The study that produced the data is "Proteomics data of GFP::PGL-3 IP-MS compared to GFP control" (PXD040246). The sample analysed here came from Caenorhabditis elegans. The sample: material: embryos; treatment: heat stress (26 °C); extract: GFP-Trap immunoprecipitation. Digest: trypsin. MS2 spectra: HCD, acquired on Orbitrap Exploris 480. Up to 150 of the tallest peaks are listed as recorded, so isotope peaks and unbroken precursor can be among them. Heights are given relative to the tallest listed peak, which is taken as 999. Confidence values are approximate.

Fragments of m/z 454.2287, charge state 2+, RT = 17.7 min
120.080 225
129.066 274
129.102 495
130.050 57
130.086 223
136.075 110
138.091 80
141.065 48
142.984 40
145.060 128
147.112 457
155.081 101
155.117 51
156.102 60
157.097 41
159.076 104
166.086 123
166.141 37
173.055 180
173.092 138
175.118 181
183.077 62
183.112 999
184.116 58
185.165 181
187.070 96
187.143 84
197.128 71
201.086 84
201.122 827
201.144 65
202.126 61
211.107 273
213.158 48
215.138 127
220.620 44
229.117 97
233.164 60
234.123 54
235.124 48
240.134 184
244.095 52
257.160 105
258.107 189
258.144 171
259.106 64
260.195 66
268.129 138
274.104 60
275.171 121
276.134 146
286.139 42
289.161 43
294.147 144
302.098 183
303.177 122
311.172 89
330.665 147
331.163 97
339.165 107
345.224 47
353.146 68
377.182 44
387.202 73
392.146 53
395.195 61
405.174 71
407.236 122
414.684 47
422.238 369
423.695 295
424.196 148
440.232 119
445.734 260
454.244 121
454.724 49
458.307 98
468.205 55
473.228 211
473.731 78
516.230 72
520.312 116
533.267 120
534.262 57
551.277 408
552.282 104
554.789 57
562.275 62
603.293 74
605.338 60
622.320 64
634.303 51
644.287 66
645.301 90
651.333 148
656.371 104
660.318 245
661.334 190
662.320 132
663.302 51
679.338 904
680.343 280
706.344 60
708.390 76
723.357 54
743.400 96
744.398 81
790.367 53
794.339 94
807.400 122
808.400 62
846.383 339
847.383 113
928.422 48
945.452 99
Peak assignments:
- y6, 679.338
- a2, 201.122
- y1-H2O, 129.102
- y1, 147.112
- y4, 551.277
- y3, 422.238
- y6 13C, 680.343
- b2-H2O, 211.107
- immonium F, 120.080
- y1-NH3, 130.086
- y6-H2O, 661.334
- int(GAE), 258.107
- a3, 258.144
- b3-H2O, 268.129
- y2, 275.171
- y4-H2O, 533.267
- b4-H2O, 339.165
- y2-H2O, 257.160
- y4 13C, 552.282
- b2, 229.117
- int(EFQ), 405.174
- y5, 622.320
- a2 13C, 202.126
- b5-H2O, 468.205
- b3, 286.139
Peptide call: EVGAEFQK (99%)
PTMs: none; Theoretical neutral mass: 906.4447 Da; Intensity explained: 38%; Bond coverage: 6 of 7; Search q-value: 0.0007; Protein match: Probable 4-aminobutyrate aminotransferase, mitochondrial (gta-1, Q21217); Residues: 394-401; Precursor neutral mass: 906.443 Da; Order taken from the database: E1-V2